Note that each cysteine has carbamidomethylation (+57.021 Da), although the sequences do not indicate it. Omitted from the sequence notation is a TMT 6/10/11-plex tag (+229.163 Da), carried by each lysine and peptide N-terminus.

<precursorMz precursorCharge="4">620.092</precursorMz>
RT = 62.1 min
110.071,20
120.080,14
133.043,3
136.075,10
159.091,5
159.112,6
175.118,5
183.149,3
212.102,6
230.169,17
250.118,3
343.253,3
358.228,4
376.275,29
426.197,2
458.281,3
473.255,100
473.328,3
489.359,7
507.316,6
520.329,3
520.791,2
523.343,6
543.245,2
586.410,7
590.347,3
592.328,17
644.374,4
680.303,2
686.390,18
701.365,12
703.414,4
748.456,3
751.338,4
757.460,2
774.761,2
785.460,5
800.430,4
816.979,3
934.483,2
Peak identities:
- 376.275: y1
- 507.316: y2
- 644.374: y3
- 757.460: y4
- 520.791: y7++
- 343.253: b1
- 458.281: b2
- 686.390: b4
- 785.460: b5
- 426.197: int. DVPN
- 110.071: imm H
- 230.169: whole tag
Sequences that fit:
#1 LDIDVPNVDVQGPELHMK 0.99
Elemental formula: C104[13C]8H183N25[15N]2O33S; Calculated monoisotopic mass: 2476.3401 Da; Matched intensity: 32%; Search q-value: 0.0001; Protein: AHNAK nucleoprotein (Ahnak, E9Q616); Protein's organism: Mus musculus; Measured neutral mass: 2476.339 Da; Stretches of unproven order: I3-D4, P6-Q11, G12-E14

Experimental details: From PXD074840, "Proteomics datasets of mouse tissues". Source organism: Mus musculus. Experimental condition: strain: C57BL/6N; sex: male and female mixed in TMT set. The sample was digested using trypsin. How were the spectra acquired? On Orbitrap Exploris 240, using HCD.